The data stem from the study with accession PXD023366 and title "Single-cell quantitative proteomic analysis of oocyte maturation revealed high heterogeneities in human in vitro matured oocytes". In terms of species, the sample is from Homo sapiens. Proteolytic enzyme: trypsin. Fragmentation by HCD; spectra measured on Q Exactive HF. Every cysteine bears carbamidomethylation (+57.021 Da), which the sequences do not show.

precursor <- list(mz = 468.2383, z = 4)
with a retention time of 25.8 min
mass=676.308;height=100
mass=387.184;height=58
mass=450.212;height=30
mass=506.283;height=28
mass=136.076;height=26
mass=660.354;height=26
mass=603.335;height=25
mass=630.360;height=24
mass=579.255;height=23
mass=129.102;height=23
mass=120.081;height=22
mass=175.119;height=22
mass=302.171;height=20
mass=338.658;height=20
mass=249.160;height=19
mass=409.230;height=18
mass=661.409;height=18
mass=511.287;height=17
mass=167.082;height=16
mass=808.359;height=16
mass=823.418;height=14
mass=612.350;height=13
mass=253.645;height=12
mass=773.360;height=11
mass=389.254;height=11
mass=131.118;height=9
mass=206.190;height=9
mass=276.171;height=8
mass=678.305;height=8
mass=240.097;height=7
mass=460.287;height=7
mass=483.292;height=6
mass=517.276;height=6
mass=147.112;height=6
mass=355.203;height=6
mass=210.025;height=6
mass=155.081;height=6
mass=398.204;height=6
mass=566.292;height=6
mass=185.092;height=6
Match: EMLSHLDLEQAPPPHR, highly likely, 90%
Mods: none; Chemical formula: C81H128N24O25S; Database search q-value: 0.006; Protein match: Myocilin opposite strand protein (MYOCOS, A0A1B0GUC4); Neutral mass: 1868.924 Da
Assignments: 506.283 is y(4) | 603.335 is y(5) | 175.119 is y(1) | 302.171 is y(5)^2 | 409.230 is y(3) | 808.359 is b(7)-18 | 253.645 is y(4)^2
Further peaks fit a co-eluting peptide: FKIPGSPPESMGR [z=3] - 276.171 is b(2) | 389.254 is b(3) | 450.212 is y(4) | 579.255 is y(5) | 630.360 is b(6) | 676.308 is y(6) | 773.360 is y(7)